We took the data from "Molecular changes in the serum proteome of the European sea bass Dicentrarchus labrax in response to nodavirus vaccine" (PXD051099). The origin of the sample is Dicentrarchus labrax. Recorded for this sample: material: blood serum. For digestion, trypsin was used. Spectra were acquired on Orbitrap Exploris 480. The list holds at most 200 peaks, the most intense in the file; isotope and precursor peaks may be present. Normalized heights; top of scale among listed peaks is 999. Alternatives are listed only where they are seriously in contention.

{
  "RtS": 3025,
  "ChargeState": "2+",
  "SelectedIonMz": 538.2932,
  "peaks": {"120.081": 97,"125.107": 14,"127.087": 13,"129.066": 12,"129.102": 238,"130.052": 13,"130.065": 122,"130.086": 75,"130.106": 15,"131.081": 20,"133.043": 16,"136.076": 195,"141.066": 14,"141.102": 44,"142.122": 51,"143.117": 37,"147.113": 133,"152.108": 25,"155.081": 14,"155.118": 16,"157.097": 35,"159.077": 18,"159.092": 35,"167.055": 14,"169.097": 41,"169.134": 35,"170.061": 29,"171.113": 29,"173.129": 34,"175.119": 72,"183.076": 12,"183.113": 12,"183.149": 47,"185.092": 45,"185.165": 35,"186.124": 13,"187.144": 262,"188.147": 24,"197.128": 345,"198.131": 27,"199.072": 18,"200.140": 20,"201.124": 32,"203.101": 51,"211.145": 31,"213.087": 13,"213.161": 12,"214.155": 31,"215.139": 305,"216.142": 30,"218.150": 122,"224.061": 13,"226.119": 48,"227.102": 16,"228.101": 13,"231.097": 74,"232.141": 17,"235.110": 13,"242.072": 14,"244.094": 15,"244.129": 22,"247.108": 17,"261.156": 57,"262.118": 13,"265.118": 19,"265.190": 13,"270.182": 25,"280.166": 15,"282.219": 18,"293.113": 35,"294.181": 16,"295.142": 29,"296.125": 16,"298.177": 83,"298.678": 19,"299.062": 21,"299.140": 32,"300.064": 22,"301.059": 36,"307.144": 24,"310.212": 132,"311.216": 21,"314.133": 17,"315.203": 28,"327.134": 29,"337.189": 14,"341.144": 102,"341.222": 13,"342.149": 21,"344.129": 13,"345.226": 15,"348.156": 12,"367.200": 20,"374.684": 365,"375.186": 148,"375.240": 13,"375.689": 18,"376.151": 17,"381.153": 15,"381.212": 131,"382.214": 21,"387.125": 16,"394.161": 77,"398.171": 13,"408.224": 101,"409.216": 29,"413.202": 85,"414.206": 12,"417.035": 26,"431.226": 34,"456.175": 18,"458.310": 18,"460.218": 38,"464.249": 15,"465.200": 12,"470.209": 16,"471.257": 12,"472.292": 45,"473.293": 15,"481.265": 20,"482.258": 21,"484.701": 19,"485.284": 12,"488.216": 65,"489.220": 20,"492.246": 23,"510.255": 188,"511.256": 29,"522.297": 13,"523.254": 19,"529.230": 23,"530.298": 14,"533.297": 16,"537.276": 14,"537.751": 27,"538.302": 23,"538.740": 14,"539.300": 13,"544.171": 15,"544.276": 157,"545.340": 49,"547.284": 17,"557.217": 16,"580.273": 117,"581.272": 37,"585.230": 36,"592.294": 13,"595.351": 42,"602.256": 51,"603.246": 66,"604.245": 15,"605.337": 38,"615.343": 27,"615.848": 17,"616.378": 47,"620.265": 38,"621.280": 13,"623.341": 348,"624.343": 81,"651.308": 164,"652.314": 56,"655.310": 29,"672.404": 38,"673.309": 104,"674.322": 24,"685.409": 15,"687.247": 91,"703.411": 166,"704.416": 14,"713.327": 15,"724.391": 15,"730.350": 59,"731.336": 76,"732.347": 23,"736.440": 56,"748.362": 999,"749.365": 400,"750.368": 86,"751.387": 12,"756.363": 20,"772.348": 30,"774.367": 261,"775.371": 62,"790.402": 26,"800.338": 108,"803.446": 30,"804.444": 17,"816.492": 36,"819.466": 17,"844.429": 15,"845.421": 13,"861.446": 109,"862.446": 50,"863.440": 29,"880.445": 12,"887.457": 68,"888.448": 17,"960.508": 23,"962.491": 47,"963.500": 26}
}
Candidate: LTIPAGDFNK (confident, 99%)
Mods: none; Molecular formula: C49H78N12O15; Matched intensity: 48%; Cleavages seen: 9 of 9; From protein: Complement C3 (LOC127354389, A0A8C4HN87); Residues: 90-99; Taxon: Dicentrarchus labrax; Precursor neutral mass: 1074.572 Da; Stretches of unproven order: none
Marked peaks: [(147.11, "y1"), (261.16, "y2"), (408.22, "y3"), (523.25, "y4"), (580.27, "y5"), (651.31, "y6"), (748.36, "y7"), (374.68, "y7(2+)"), (861.45, "y8"), (431.23, "y8(2+)"), (962.49, "y9"), (215.14, "b2"), (129.10, "y1-18"), (130.09, "y1-17"), (244.13, "y2-17"), (730.35, "y7-18"), (731.34, "y7-17"), (197.13, "b2-18"), (310.21, "b3-18"), (187.14, "a2"), (129.07, "internal AG"), (141.10, "internal PA-28"), (169.10, "internal PA"), (183.15, "internal IP-28"), (211.15, "internal IP"), (226.12, "internal PAG"), (244.09, "internal AGD"), (262.12, "internal FN"), (341.14, "internal PAGD"), (488.22, "internal PAGDF"), (602.26, "internal PAGDFN"), (120.08, "imm. F"), (188.15, "a2 isotope"), (198.13, "b2-18 isotope"), (216.14, "b2 isotope"), (311.22, "b3-18 isotope"), (342.15, "internal PAGD isotope"), (375.19, "y7(2+) isotope"), (375.69, "y7(2+) 2nd isotope"), (489.22, "internal PAGDF isotope"), (581.27, "y5 isotope"), (652.31, "y6 isotope"), (749.37, "y7 isotope"), (750.37, "y7 2nd isotope"), (862.45, "y8 isotope"), (963.50, "y9 isotope")]